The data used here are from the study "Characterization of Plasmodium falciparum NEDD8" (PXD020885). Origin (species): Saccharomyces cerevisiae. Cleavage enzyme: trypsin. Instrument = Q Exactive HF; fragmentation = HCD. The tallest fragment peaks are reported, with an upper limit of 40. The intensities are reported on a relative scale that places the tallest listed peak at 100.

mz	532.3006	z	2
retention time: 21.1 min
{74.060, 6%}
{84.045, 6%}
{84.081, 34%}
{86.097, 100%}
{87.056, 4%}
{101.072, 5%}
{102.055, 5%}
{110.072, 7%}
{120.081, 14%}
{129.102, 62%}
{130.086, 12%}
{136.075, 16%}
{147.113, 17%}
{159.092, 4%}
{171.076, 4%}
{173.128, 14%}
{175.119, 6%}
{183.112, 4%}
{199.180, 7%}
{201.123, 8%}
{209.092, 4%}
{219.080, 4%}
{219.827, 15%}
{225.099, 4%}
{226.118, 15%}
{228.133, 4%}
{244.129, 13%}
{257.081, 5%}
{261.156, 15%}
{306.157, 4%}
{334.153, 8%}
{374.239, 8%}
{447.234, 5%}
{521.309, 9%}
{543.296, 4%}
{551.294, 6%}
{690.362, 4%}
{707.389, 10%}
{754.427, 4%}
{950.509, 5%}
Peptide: IDKWFLNK
Est. probability: 99%
Molecular formula: C52H78N12O12 | Monoisotopic mass: 1062.5862 Da | Mass error: +0.4 ppm | Intensity explained: 69% | Cleavages seen: 6 of 7 | Source protein: Multifunctional protein URA2 (URA2, P07259) | Protein positions: 878-885 | Neutral mass: 1062.587 Da | Residues the ladder does not order: D2-K3
Ions assigned:
147.11	y1+ +K
261.16	y2+ +N
374.24	y3+ +L
521.31	y4+ +F
707.39	y5+ +W
950.51	y7+ +DK
543.30	b4+
690.36	b5+ +F
129.10	y1-H2O+
130.09	y1-NH3+
244.13	y2-NH3+
201.12	a2+
228.13	int LN
334.15	int WF
84.08	imm K-NH3
86.10	imm L/I
87.06	imm N
120.08	imm F
159.09	imm W